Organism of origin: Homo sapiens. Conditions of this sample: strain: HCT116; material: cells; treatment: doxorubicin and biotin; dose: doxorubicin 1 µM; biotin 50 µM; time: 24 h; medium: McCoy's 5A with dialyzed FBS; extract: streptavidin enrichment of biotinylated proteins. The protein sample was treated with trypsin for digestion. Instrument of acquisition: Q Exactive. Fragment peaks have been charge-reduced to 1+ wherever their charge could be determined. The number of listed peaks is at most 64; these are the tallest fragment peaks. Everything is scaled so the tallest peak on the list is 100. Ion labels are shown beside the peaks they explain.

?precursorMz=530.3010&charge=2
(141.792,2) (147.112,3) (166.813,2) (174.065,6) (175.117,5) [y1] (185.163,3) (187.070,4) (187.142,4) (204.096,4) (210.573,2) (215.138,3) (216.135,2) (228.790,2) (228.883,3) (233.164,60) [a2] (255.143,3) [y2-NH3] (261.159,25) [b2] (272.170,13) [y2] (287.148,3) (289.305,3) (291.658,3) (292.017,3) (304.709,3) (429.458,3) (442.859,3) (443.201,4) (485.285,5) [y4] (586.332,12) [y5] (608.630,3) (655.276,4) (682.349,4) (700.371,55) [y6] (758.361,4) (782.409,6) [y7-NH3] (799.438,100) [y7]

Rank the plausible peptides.
FIVNTNVPR
P(correct): 0.99

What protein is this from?
Macrophage migration inhibitory factor (MIF, P14174), residues 4 to 12.

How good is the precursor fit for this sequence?
Calculated m/z 530.3009 implies an error of +0.2 ppm.

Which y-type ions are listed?
y1, y2, y4, y5, y6 and y7.

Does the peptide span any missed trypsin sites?
There are none.